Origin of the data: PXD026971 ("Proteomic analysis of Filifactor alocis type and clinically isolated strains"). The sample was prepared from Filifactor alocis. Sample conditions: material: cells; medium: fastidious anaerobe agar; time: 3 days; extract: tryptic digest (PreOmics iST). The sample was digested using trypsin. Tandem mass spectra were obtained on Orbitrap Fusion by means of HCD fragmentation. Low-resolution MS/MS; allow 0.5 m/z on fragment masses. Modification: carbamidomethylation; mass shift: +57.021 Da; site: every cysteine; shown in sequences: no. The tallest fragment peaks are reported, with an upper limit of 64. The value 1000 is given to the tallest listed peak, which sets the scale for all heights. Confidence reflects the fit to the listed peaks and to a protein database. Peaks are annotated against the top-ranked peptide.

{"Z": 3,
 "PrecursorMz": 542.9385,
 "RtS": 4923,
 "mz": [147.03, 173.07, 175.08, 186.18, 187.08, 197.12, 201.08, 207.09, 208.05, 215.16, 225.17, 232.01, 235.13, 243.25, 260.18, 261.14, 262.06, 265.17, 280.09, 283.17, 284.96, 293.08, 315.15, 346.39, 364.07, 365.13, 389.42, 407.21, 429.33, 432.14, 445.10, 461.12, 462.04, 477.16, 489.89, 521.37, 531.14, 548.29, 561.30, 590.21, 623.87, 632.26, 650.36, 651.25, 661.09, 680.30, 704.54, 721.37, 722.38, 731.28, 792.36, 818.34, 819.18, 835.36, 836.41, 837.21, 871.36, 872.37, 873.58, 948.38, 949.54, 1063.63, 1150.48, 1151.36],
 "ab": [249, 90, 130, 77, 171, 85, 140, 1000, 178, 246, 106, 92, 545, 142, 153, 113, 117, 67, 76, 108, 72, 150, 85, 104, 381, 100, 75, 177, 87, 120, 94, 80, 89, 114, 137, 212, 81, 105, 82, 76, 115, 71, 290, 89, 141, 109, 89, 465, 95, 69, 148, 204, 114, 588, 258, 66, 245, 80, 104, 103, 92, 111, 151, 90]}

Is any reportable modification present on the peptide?
Negative.

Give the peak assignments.
147.03 y1 +K; 260.18 y2 +I; 407.21 y3 +F; 521.37 y4 +N; 650.36 y5 +E; 721.37 y6 +A; 835.36 y7 +N; 948.38 y8 +I; 1063.63 y9 +D; 1150.48 y10 +S; 235.13 b2 +AY; 364.07 b3 +E; 477.16 b4 +L; 792.36 b7 +SDI; 207.09 a2; 365.13 b3+i; 651.25 y5+i; 722.38 y6+i; 836.41 y7+i; 1151.36 y10+i

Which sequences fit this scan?
1. AYELSDINAENFIK | 99%